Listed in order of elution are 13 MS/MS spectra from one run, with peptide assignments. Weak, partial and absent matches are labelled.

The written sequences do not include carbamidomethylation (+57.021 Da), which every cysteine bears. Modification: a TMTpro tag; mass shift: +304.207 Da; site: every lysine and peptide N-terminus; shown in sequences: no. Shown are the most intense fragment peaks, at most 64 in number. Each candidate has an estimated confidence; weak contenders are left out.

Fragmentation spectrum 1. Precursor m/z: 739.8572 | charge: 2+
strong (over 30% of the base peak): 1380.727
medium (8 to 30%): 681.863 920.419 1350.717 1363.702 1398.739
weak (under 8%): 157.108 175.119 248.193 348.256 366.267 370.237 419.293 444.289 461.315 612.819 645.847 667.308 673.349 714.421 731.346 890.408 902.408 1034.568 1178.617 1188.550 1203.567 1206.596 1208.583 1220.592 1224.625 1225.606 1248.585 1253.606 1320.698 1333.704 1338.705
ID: RPSS[+79.9663]GNASYR
Posterior probability: 0.45
Other possibilities: RPS[+79.9663]SGNASYR, probability 0.40; something else, probability 0.15
Protein match: Dystonin (Dst, A0A8I5ZQD4); Precursor neutral mass: 1477.700 Da
What each peak is (best match):
m/z 157.108: y1-H2O
m/z 175.119: y1
m/z 461.315: b1
m/z 667.308: y6
m/z 714.421: b4-H3PO4
m/z 731.346: parent-NH3++
m/z 920.419: y9-H3PO4
m/z 1206.596: b9-H3PO4

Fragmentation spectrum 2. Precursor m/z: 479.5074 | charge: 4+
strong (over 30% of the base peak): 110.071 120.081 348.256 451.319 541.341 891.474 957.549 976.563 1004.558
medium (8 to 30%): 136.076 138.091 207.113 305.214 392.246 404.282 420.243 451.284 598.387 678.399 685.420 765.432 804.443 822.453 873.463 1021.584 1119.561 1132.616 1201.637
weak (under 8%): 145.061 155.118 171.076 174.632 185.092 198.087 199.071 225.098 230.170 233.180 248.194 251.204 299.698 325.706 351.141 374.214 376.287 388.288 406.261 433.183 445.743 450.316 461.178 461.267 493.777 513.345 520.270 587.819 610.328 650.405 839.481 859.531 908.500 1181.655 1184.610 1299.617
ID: VHHSGS[+79.9663]IQSFK
Posterior probability: 0.90
Other possibilities: VHHS[+79.9663]GSIQSFK, probability 0.05
Theoretical neutral mass: 1914.0010 Da; Explained intensity: 59%; Precursor neutral mass: 1914.000 Da; Residues whose order the peaks leave open: S6-Q8
What each peak is (best match):
m/z 110.071: imm(H)
m/z 120.081: imm(F)
m/z 145.061: int SG
m/z 225.098: int HS
m/z 299.698: y2++
m/z 305.214: intact tag
m/z 374.214: b4-H2O++
m/z 376.287: a1
m/z 404.282: b1
m/z 451.319: y1
m/z 513.345: a2
m/z 541.341: b2
m/z 598.387: y2
m/z 610.328: b9-H3PO4++
m/z 650.405: a3
m/z 678.399: b3
m/z 685.420: y3
m/z 765.432: b4
m/z 804.443: b5-H2O
m/z 822.453: b5
m/z 891.474: b6-H3PO4
m/z 1004.558: b7-H3PO4
m/z 1132.616: b8-H3PO4
m/z 1299.617: b9-H2O

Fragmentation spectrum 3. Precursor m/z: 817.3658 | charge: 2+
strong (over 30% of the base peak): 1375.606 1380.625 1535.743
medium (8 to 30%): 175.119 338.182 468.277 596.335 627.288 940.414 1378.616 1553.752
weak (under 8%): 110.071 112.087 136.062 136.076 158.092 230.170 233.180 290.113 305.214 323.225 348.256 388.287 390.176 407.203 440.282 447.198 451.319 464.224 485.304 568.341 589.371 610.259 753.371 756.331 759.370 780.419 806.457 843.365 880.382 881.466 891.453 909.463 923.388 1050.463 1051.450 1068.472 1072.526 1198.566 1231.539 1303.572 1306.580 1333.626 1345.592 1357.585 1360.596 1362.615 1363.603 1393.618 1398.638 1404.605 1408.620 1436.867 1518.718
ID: YQPSEYGS[+79.9663]YR
Posterior probability: 0.99
Theoretical neutral mass: 1632.7146 Da; Explained intensity: 26%; Protein match: Sodium-dependent proline transporter (Slc6a7, P28573); Precursor neutral mass: 1632.717 Da; Residues whose order the peaks leave open: P3-S4, G7-S8
What each peak is:
m/z 112.087: imm(R-NH3)
m/z 136.076: imm(Y)
m/z 158.092: y1-NH3
m/z 175.119: y1
m/z 305.214: intact tag
m/z 338.182: y2
m/z 407.203: y3-H3PO4
m/z 440.282: a1
m/z 464.224: y4-H3PO4
m/z 468.277: b1
m/z 568.341: a2
m/z 596.335: b2
m/z 627.288: y5-H3PO4
m/z 756.331: y6-H3PO4
m/z 780.419: b4
m/z 843.365: y7-H3PO4
m/z 881.466: a5
m/z 891.453: b5-H2O
m/z 909.463: b5
m/z 940.414: y8-H3PO4
m/z 1068.472: y9-H3PO4
m/z 1072.526: b6
m/z 1198.566: b8-H3PO4

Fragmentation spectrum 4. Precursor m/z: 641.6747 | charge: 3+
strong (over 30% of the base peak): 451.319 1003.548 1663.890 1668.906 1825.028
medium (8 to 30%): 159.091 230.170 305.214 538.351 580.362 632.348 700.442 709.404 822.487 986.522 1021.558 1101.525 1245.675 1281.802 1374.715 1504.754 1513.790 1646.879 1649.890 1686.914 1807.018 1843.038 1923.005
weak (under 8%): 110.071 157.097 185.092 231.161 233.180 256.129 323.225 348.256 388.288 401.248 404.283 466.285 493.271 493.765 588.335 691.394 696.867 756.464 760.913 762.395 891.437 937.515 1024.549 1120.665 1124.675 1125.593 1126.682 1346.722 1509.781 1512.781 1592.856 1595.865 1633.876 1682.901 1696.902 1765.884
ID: RLGS[+79.9663]TSDIEEK
Posterior probability: 0.90
Other possibilities: RLGST[+79.9663]SDIEEK, probability 0.05
Theoretical neutral mass: 1922.0007 Da; Explained intensity: 31%; Protein match: Protein phosphatase 1 regulatory subunit 12A (Ppp1r12a, Q10728); Precursor neutral mass: 1922.002 Da; Residues whose order the peaks leave open: L2-S4
What each peak is (best match):
m/z 231.161: b1++
m/z 305.214: intact tag
m/z 401.248: b5-H3PO4++
m/z 451.319: y1
m/z 580.362: y2
m/z 691.394: y3-H2O
m/z 700.442: b4-H3PO4
m/z 709.404: y3
m/z 822.487: y4
m/z 937.515: y5
m/z 1003.548: b7-H3PO4
m/z 1024.549: y6
m/z 1101.525: b7
m/z 1125.593: y7
m/z 1245.675: b9-H3PO4
m/z 1374.715: b10-H3PO4
m/z 1923.005: parent

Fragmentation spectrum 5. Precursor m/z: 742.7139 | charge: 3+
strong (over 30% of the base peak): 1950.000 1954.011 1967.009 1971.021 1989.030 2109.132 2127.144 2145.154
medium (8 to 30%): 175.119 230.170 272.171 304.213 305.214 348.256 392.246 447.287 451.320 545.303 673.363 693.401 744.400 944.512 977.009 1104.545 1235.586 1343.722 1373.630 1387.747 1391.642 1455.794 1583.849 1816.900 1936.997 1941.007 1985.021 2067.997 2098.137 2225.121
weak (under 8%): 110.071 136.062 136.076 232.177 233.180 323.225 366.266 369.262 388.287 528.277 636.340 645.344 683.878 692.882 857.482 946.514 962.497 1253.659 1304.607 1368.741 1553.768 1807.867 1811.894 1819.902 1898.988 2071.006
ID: KSS[+79.9663]MCSLAQPATTR
Posterior probability: 0.95
Theoretical neutral mass: 2225.1195 Da; Explained intensity: 19%; Protein match: Similar to actin monomer-binding protein (Predicted), isoform CRA_b (RGD1309731_predicted, A6IZ65); Precursor neutral mass: 2225.120 Da; Residues whose order the peaks leave open: S2-S3, P10-T13
What each peak is:
m/z 175.119: y1
m/z 305.214: intact tag
m/z 369.262: b1++
m/z 447.287: b3-H3PO4++
m/z 528.277: y5-NH3
m/z 545.303: y5
m/z 636.340: b6-H3PO4++
m/z 673.363: y6
m/z 692.882: b7-H3PO4++
m/z 744.400: y7
m/z 857.482: y8
m/z 944.512: y9
m/z 1104.545: y10
m/z 1235.586: y11
m/z 1304.607: y12-H3PO4
m/z 1391.642: y13-H3PO4
m/z 1455.794: b8-H3PO4
m/z 1553.768: b8
m/z 1583.849: b9-H3PO4

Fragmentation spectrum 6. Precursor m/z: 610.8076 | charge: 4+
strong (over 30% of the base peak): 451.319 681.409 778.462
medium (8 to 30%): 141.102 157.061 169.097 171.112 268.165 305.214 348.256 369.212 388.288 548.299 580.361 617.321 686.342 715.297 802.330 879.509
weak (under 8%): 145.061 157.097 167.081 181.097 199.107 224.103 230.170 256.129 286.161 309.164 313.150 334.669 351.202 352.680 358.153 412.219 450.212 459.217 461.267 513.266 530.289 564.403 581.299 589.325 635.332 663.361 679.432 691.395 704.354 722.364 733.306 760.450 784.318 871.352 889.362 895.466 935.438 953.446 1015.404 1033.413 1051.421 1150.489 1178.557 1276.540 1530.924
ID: SS[+79.9663]SSSSSGVGSPAVTPTEK
Posterior probability: 0.60
Other possibilities: S[+79.9663]SSSSSSGVGSPAVTPTEK, probability 0.20; SSS[+79.9663]SSSSGVGSPAVTPTEK, probability 0.15
Protein match: SLIT-ROBO Rho GTPase activating protein 3 (Srgap3, A0A8I6GHT9); Precursor neutral mass: 2439.201 Da
What each peak is (best match):
m/z 141.102: int PA-CO
m/z 145.061: int SG
m/z 157.097: int GV
m/z 169.097: int PA
m/z 171.112: int AV
m/z 181.097: int TP-H2O
m/z 199.107: int TP
m/z 256.129: int SPA
m/z 268.165: int PAV
m/z 305.214: intact tag
m/z 313.150: int GSPA
m/z 369.212: int PAVT
m/z 451.319: y1
m/z 461.267: b2-H3PO4
m/z 548.299: b3-H3PO4
m/z 580.361: y2
m/z 635.332: b4-H3PO4
m/z 681.409: y3
m/z 715.297: b4-H2O
m/z 722.364: b5-H3PO4
m/z 733.306: b4
m/z 760.450: y4-H2O
m/z 778.462: y4
m/z 802.330: b5-H2O
m/z 879.509: y5
m/z 889.362: b6-H2O
m/z 953.446: b8-H3PO4
m/z 1033.413: b8-H2O
m/z 1051.421: b8
m/z 1150.489: b9
m/z 1276.540: b11-H2O

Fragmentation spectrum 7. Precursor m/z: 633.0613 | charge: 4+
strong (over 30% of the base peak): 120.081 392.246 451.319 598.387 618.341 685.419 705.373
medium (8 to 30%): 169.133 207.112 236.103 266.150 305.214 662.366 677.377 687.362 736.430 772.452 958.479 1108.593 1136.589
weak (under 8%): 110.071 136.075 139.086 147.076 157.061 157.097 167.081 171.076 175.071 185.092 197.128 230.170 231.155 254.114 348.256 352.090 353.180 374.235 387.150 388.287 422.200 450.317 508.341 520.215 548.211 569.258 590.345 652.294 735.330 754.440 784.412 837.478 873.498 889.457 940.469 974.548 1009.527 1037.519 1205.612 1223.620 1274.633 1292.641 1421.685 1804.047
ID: SPESPSS[+79.9663]PVSSETTSSFK
Posterior probability: 0.85
Other possibilities: SPESPSSPVS[+79.9663]SETTSSFK, probability 0.05
Theoretical neutral mass: 2528.2180 Da; Explained intensity: 75%; Protein match: A-kinase anchor protein 12 (Akap12, Q5QD51); Precursor neutral mass: 2528.216 Da; Residues whose order the peaks leave open: P2-E3, P5-S6, S7-E12
What each peak is (best match):
m/z 120.081: imm(F)
m/z 147.076: int SS-CO
m/z 157.061: int SS-H2O
m/z 157.097: int SP-CO
m/z 167.081: int SP-H2O
m/z 169.133: int PV-CO
m/z 175.071: int SS
m/z 185.092: int SP
m/z 197.128: int PV
m/z 305.214: intact tag
m/z 352.090: int PSS[+79.9663]
m/z 392.246: b1
m/z 451.319: y1
m/z 548.211: int PSS[+79.9663]PV
m/z 590.345: a3
m/z 598.387: y2
m/z 618.341: b3
m/z 677.377: a4
m/z 685.419: y3
m/z 687.362: b4-H2O
m/z 705.373: b4
m/z 754.440: y4-H2O
m/z 772.452: y4
m/z 784.412: b5-H2O
m/z 873.498: y5
m/z 889.457: b6
m/z 958.479: b7-H3PO4
m/z 974.548: y6

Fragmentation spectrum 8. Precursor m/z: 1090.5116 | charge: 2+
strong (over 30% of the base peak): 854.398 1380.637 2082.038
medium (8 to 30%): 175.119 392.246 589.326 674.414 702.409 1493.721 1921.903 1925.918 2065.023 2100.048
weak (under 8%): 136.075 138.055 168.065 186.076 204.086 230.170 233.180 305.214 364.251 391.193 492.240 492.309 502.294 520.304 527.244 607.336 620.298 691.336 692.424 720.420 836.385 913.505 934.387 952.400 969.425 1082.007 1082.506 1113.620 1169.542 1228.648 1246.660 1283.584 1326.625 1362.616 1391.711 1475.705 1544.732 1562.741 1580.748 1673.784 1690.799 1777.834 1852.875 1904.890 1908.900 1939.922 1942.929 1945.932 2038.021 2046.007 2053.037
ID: SQS[+79.9663]LPNSLDYAQTSER
Posterior probability: 0.99
Theoretical neutral mass: 2179.0119 Da; Explained intensity: 48%; Protein match: Regulator of microtubule dynamics protein 3 (Rmdn3, Q66H15); Precursor neutral mass: 2179.009 Da; Residues whose order the peaks leave open: S14-E15
What each peak is:
m/z 136.075: imm(Y)
m/z 175.119: y1
m/z 305.214: intact tag
m/z 364.251: a1
m/z 391.193: y3
m/z 392.246: b1
m/z 492.240: y4
m/z 492.309: a2
m/z 502.294: b2-H2O
m/z 520.304: b2
m/z 527.244: int PNSLD
m/z 589.326: b3-H3PO4
m/z 620.298: y5
m/z 691.336: y6
m/z 702.409: b4-H3PO4
m/z 836.385: y7-H2O
m/z 854.398: y7
m/z 913.505: b6-H3PO4
m/z 952.400: y8-NH3
m/z 969.425: y8
m/z 1082.007: parent-NH3++
m/z 1082.506: y9
m/z 1113.620: b8-H3PO4
m/z 1169.542: y10
m/z 1228.648: b9-H3PO4
m/z 1283.584: y11
m/z 1326.625: b9
m/z 1362.616: y12-H2O
m/z 1380.637: y12
m/z 1391.711: b10-H3PO4
m/z 1475.705: y13-H2O
m/z 1493.721: y13
m/z 1562.741: y14-H3PO4
m/z 1690.799: y15-H3PO4

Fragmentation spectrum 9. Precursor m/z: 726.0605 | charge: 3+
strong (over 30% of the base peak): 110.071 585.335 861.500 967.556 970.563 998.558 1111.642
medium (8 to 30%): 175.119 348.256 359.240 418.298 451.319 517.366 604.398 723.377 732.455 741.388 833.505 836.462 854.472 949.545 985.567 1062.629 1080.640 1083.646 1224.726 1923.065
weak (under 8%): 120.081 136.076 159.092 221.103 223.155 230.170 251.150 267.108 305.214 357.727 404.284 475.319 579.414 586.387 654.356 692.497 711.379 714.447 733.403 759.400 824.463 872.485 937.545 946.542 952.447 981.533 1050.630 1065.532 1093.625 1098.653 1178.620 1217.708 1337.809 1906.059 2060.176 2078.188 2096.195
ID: LVSQEHLLLSS[+79.9663]PEALR
Posterior probability: 0.98
Theoretical neutral mass: 2175.1625 Da; Explained intensity: 77%; Protein match: Shisa family member 7 (Shisa7, D3ZPJ0); Precursor neutral mass: 2175.160 Da; Residues whose order the peaks leave open: S10-S11, P12-E13, A14-L15
What each peak is:
m/z 110.071: imm(H)
m/z 175.119: y1
m/z 223.155: int HL-CO
m/z 251.150: int HL
m/z 267.108: int EH
m/z 305.214: intact tag
m/z 359.240: y3
m/z 418.298: b1
m/z 517.366: b2
m/z 585.335: y5
m/z 586.387: b3-H2O
m/z 604.398: b3
m/z 654.356: y6-H3PO4
m/z 714.447: b4-H2O
m/z 732.455: b4
m/z 741.388: y7-H3PO4
m/z 833.505: a5
m/z 854.472: y8-H3PO4
m/z 861.500: b5
m/z 952.447: y8
m/z 967.556: y9-H3PO4
m/z 970.563: a6
m/z 981.533: b6-NH3
m/z 998.558: b6
m/z 1065.532: y9
m/z 1080.640: y10-H3PO4
m/z 1083.646: a7
m/z 1093.625: b7-H2O
m/z 1111.642: b7
m/z 1178.620: y10
m/z 1217.708: y11-H3PO4
m/z 1224.726: b8
m/z 1337.809: b9

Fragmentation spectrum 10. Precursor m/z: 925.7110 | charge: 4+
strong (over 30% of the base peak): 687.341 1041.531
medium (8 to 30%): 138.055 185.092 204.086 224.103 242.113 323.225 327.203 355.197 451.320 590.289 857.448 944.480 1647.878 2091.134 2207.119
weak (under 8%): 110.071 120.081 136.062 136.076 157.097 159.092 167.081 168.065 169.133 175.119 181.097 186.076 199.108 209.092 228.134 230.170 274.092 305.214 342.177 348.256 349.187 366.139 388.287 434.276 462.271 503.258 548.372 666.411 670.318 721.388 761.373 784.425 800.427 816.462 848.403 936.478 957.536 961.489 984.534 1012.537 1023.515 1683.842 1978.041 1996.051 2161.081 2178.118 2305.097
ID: LNNLS[+79.9663]PASHLASSS[+79.9663]PPPGLPSGLPSGLPSGSPSR
Posterior probability: 0.30
Other possibilities: LNNLS[+79.9663]PAS[+79.9663]HLASSSPPPGLPSGLPSGLPSGSPSR, probability 0.15; LNNLSPAS[+79.9663]HLASSS[+79.9663]PPPGLPSGLPSGLPSGSPSR, probability 0.10; LNNLS[+79.9663]PASHLAS[+79.9663]SSPPPGLPSGLPSGLPSGSPSR, probability 0.05; something else, probability 0.40
Precursor neutral mass: 3698.815 Da
What each peak is (best match):
m/z 110.071: imm(H)
m/z 157.097: int PS-CO
m/z 167.081: int PS-H2O
m/z 175.119: y1
m/z 185.092: int PS
m/z 224.103: int PSG-H2O
m/z 228.134: int NL
m/z 242.113: int PSG
m/z 305.214: intact tag
m/z 342.177: y3-NH3
m/z 349.187: int PPPG
m/z 355.197: int GLPS
m/z 462.271: int PPPGL
m/z 503.258: y5
m/z 590.289: y6
m/z 670.318: y7-NH3
m/z 687.341: y7
m/z 800.427: y8
m/z 857.448: y9
m/z 944.480: y10
m/z 1023.515: b6
m/z 1041.531: y11
m/z 2207.119: b19-H3PO4
m/z 2305.097: b19

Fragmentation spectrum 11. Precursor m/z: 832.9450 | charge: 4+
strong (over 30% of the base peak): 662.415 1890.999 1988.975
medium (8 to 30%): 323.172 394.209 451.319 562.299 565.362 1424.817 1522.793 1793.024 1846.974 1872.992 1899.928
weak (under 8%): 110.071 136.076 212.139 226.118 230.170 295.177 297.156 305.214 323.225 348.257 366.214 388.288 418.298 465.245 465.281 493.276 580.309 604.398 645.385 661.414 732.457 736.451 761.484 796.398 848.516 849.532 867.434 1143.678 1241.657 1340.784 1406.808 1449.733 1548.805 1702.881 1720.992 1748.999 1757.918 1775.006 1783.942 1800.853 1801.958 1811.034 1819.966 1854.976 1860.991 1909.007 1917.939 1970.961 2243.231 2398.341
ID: LSVGAVS[+79.9663]SRPTT[+79.9663]PTVAPPQAVSVPNK
Posterior probability: 0.45
Other possibilities: LSVGAVSS[+79.9663]RPTT[+79.9663]PTVAPPQAVSVPNK, probability 0.25; LSVGAVS[+79.9663]SRPT[+79.9663]TPTVAPPQAVSVPNK, probability 0.15; LSVGAVSS[+79.9663]RPT[+79.9663]TPTVAPPQAVSVPNK, probability 0.10
Protein match: Transcription initiation factor TFIID subunit 9B (Taf9b, Q62880); Precursor neutral mass: 3327.751 Da
What each peak is (best match):
m/z 226.118: int PQ
m/z 297.156: int PQA
m/z 305.214: intact tag
m/z 323.172: int PPQ
m/z 394.209: int APPQ
m/z 418.298: b1
m/z 451.319: y1
m/z 493.276: int PPQAV
m/z 565.362: y2
m/z 580.309: int PPQAVS
m/z 604.398: b3
m/z 645.385: y3-NH3
m/z 661.414: b4
m/z 662.415: y3
m/z 732.457: b5
m/z 761.484: y4
m/z 848.516: y5
m/z 1143.678: b9-H3PO4
m/z 1241.657: b9
m/z 1340.784: y10
m/z 1522.793: b12-H3PO4
m/z 1800.853: b14-H2O
m/z 1819.966: b15-H3PO4
m/z 1872.992: y15-NH3
m/z 1890.999: b16-H3PO4
m/z 1899.928: b15-H2O
m/z 1917.939: b15
m/z 1970.961: b16-H2O
m/z 1988.975: b16

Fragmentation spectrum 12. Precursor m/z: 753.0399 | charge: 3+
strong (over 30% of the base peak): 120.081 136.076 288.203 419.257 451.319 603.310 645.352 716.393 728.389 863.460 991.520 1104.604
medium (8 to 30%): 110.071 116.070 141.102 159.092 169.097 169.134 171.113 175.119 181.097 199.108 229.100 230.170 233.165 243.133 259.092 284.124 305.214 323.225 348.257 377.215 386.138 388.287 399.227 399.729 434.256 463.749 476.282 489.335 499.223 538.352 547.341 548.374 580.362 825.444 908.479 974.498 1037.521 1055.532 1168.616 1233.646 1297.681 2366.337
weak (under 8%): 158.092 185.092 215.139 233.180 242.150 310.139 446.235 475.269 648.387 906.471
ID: NPET[+79.9663]PTELQFIEADLR
Posterior probability: 0.98
Theoretical neutral mass: 2256.1000 Da; Explained intensity: 58%; Protein match: Spectrin repeat containing nuclear envelope protein 1 (Syne1, A0ABK0LEP2); Precursor neutral mass: 2256.098 Da; Residues whose order the peaks leave open: P2-E3, T4-T6, E12-D14
What each peak is:
m/z 120.081: imm(F)
m/z 158.092: y1-NH3
m/z 171.113: int PT-CO
m/z 175.119: y1
m/z 181.097: int PT-H2O
m/z 199.108: int PT
m/z 215.139: int EL-CO
m/z 242.150: int LQ
m/z 243.133: int EL
m/z 288.203: y2
m/z 305.214: intact tag
m/z 419.257: b1
m/z 603.310: y5
m/z 645.352: b3
m/z 716.393: y6
m/z 728.389: b4-H3PO4
m/z 825.444: b5-H3PO4
m/z 863.460: y7
m/z 974.498: y8-NH3
m/z 991.520: y8
m/z 1055.532: b7-H3PO4
m/z 1104.604: y9
m/z 1168.616: b8-H3PO4
m/z 1233.646: y10

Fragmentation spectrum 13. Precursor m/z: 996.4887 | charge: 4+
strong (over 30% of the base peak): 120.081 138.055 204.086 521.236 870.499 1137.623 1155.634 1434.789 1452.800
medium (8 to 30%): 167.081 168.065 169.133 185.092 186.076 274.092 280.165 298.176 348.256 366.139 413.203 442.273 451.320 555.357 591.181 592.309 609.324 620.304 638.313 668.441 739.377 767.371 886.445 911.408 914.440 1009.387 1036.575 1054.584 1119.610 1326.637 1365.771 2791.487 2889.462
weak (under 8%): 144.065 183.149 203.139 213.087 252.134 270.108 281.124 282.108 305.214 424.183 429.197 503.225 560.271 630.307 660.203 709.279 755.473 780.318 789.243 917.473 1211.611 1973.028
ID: HLLSDPSTPLSPPGPGDVFFPSLDPVPDS[+79.9663]PNSEAI
Posterior probability: 0.85
Other possibilities: something else, probability 0.15
Theoretical neutral mass: 3981.9250 Da; Explained intensity: 59%; Precursor neutral mass: 3981.926 Da; Residues whose order the peaks leave open: P6-S7, P9-L10, P12-D17, V18-V26, P27-S29, P30-E33, A34-I35
What each peak is:
m/z 120.081: imm(F)
m/z 167.081: int PS-H2O
m/z 185.092: int PS
m/z 203.139: y2
m/z 213.087: int DP
m/z 252.134: int PPG
m/z 270.108: int PGD
m/z 280.165: int PLS-H2O
m/z 298.176: int PLS
m/z 305.214: intact tag
m/z 413.203: int LSDP
m/z 424.183: int PGPGD
m/z 442.273: b1
m/z 521.236: int PPGPGD
m/z 555.357: b2
m/z 591.181: int PDS[+79.9663]PN
m/z 609.324: int PSLDPV
m/z 630.307: y6
m/z 668.441: b3
m/z 755.473: b4
m/z 870.499: b5
m/z 911.408: y9-H3PO4
m/z 1009.387: y9
m/z 1036.575: b7-H2O
m/z 1054.584: b7
m/z 1137.623: b8-H2O
m/z 1155.634: b8
m/z 1365.771: b10
m/z 1434.789: b11-H2O
m/z 1452.800: b11
m/z 1973.028: b17

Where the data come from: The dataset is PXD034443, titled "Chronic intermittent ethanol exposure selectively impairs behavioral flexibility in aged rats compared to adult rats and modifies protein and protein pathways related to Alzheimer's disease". Sample species: Rattus norvegicus. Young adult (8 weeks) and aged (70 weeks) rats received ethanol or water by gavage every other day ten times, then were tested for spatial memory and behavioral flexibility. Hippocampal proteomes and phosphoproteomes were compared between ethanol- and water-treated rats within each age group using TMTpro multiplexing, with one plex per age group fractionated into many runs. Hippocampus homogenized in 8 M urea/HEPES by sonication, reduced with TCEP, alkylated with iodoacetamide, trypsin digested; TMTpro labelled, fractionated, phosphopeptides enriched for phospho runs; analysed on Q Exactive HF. Sample details: material: hippocampus; time: aged (70 weeks old at start); extract: phosphopeptide enrichment; tmt mix: ethanol gavage and water gavage rats; fraction: 5. For digestion, trypsin was used. Note that the instrument was Q Exactive HF.